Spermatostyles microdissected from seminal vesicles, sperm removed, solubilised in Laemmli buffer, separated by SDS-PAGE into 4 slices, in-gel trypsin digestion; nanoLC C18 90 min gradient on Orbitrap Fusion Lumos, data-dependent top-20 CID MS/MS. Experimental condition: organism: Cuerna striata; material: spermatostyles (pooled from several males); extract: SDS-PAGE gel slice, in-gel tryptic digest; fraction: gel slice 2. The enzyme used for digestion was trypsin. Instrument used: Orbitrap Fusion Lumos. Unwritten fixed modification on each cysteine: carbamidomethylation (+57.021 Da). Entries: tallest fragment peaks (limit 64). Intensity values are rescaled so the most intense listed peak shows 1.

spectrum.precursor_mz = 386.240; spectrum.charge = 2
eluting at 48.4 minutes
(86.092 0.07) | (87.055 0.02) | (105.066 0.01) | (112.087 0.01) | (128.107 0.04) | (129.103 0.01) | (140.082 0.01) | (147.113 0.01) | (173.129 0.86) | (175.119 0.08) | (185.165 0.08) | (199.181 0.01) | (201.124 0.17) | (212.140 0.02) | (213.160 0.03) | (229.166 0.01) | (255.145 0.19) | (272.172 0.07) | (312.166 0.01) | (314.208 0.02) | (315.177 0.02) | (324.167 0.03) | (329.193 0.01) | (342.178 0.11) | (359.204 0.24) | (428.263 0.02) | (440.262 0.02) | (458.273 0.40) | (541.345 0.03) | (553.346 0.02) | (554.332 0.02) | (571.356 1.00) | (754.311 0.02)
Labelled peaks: imm. R-NH3 (112.087), a(2) (173.129), y(1) (175.119), internal LV-CO (185.165), b(2) (201.124), internal LV (213.160), y(2)-NH3 (255.145), y(2) (272.172), b(3) (314.208), y(3)-NH3 (342.178), y(3) (359.204), y(4)-H2O (440.262), y(4) (458.273), y(5)-H2O (553.346), y(5)-NH3 (554.332), y(5) (571.356)
Call: SILVSPR, very strong, 99%
Mods: none
Explained intensity: 90%
Cleavages seen: 5 of 6
Residues whose order the peaks leave open: S1-I2